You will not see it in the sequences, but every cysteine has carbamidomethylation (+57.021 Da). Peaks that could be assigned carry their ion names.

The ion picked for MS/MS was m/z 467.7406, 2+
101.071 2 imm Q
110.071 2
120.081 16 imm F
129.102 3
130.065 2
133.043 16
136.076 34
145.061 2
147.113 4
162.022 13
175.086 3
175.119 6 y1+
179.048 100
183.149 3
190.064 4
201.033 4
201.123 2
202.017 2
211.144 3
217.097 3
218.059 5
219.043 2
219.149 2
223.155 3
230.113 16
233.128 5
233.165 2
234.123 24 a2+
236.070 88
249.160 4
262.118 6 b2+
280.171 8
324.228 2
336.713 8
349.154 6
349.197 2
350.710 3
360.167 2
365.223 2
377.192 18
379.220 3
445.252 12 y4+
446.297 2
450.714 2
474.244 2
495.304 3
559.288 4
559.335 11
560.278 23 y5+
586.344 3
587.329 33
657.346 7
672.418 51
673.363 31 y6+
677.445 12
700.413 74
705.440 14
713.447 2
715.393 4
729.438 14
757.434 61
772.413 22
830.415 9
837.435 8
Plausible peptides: {"NFLDAAQR": "90%"}
PTMs: none
Chemical formula: C40H63N13O13
Mass error: -0.2 ppm
Intensity explained: 14%
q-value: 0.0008
Stretches of unproven order: N1-F2, A5-Q7

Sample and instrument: Sample species: Nicotiana benthamiana. Sample conditions: material: leaf nuclear fractions and isolated Cajal bodies; extract: fluorescence-activated sorted nuclei and particles, crosslink reversed; method: label-free, Orbitrap Exploris 480, top20 HCD; pooled peak list. The digest was prepared with trypsin. Multiply charged fragments may be listed at their singly charged m/z, since the data were charge-deconvoluted.